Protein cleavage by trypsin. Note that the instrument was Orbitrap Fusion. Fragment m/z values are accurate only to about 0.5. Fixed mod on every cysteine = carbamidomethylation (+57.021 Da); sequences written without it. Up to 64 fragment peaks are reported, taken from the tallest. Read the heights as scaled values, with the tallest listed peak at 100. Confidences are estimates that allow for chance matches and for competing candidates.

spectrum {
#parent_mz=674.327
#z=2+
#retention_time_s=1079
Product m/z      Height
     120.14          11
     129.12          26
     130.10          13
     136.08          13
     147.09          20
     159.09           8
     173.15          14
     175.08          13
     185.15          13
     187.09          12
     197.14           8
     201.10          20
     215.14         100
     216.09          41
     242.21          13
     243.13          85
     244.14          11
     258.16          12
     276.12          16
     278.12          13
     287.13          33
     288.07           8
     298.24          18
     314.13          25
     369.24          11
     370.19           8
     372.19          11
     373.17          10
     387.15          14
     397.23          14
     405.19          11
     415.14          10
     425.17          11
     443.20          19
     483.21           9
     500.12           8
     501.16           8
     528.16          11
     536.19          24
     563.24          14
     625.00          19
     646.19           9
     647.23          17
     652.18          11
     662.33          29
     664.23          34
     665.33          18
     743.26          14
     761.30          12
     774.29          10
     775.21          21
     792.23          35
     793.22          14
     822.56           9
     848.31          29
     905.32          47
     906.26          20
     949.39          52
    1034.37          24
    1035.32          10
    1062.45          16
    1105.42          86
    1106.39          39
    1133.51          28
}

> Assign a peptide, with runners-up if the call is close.
LEAELQQMEEK
Certainty: 99%
Lower-ranked matches: nothing close

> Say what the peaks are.
147.09 y1
276.12 y2
405.19 y3
536.19 y4
664.23 y5
792.23 y6
905.32 y7
1034.37 y8
1105.42 y9
243.13 b2
314.13 b3
443.20 b4
129.12 y1-H2O
387.15 y3-H2O
646.19 y5-H2O
647.23 y5-NH3
774.29 y6-H2O
425.17 b4-H2O
215.14 a2
415.14 a4
793.22 y6+i
906.26 y7+i
1035.32 y8+i
1106.39 y9+i

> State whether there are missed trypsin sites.
None.

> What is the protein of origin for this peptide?
Brahma-associated protein 111kD (Bap111, Q9BIW6, Drosophila melanogaster), residues 266 to 276.